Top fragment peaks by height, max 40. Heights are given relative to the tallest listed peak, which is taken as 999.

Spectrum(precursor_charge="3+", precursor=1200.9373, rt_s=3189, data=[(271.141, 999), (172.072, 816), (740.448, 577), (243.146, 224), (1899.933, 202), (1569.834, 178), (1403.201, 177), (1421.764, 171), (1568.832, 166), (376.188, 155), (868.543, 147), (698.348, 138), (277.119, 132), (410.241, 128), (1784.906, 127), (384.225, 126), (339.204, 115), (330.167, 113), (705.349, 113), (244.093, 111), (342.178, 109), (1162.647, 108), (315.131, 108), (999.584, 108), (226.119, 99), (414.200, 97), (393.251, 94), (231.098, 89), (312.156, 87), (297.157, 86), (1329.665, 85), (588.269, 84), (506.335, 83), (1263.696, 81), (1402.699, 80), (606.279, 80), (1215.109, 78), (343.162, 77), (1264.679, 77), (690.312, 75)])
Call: GNVIADGAVFEVTEVTVDTDFGTTYMKPHLFVK 0.99
Modified residues: none | Formula: C164H250N38O51S | Matched intensity: 80% | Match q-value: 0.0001 | From protein: Lipocalin-like domain-containing protein (CTM62_06575, A0A2D3L7J4) | Measured neutral mass: 3599.790 Da
Peak labels:
b2	172.072
int(TE)	231.098
a3	243.146
int(ADG)	244.093
b3	271.141
int(FE)	277.119
int(EVT-H2O)	312.156
int(ADGA)	315.131
int(EVT)	330.167
int(DGAV)	343.162
int(VFE)	376.188
b4	384.225
y3	393.251
y4	506.335
b8	698.348
y6	740.448
y7	868.543
y8	999.584
y9	1162.647
y21 2+	1215.109
y10	1263.696
b14	1402.699
y12	1421.764
y13	1568.832
y13 isotope	1569.834
y15	1784.906
y16	1899.933

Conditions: Sample source (organism): Prevotella intermedia ATCC 25611 = DSM 20706. Recorded for this sample: strain: ATCC 25611. Protein digestion was performed with trypsin. Spectrometer: Orbitrap Fusion Lumos.